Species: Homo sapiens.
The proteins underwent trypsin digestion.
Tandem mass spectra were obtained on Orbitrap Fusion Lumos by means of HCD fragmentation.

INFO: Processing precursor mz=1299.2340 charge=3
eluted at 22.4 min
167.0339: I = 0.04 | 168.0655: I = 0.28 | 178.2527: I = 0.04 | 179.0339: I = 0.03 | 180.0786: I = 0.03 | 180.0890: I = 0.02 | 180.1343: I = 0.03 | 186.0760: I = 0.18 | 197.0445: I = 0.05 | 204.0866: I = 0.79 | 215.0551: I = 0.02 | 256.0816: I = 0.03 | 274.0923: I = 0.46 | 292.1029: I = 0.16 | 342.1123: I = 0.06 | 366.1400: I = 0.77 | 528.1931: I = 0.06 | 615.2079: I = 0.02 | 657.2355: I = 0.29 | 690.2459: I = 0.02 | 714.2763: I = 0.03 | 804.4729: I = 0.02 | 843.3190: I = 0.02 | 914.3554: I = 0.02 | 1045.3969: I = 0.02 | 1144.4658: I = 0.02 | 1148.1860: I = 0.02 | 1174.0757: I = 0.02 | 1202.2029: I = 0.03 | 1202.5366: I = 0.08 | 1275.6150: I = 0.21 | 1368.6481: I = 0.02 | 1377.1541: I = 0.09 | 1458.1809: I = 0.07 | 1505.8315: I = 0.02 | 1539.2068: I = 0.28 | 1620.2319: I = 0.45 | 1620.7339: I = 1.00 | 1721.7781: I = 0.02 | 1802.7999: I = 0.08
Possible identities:
1) LAGKPTHVN[Glycan:HexNAc3Hex4NeuAc1]VSVVMAEVDGTC[Carbamidomethyl]Y | 0.90
Elemental formula: C160H259N31O76S2 | Calculated monoisotopic mass: 3894.6796 Da | Mass error: +0.1 ppm | Share of listed intensity explained: 90% | Backbone bonds with an ion: 8 of 21 | From protein: Isoform 1 of Immunoglobulin heavy constant alpha 1 (IGHA1, P01876-1) | Observed mass: 3894.680 Da
Interpreted peaks: 342.1123 y2 +C[Carbamidomethyl]Y; 615.2079 y5 +DGT; 714.2763 y6 +V; 843.3190 y7 +E; 914.3554 y8 +A; 1045.3969 y9 +M; 1144.4658 y10 +V; 804.4729 b8; 168.0655 HexNAc-2H2O oxonium; 186.0760 HexNAc-H2O oxonium; 204.0866 HexNAc oxonium; 274.0923 NeuAc-H2O oxonium; 292.1029 NeuAc oxonium; 366.1400 HexHexNAc oxonium; 528.1931 Hex2HexNAc oxonium; 657.2355 HexHexNAcNeuAc oxonium; 1174.0757 Y0++; 1275.6150 Y1++; 1377.1541 Y2++; 1458.1809 Y3++; 1539.2068 Y4++; 1620.2319 Y5++; 1620.7339 Y5++ iso1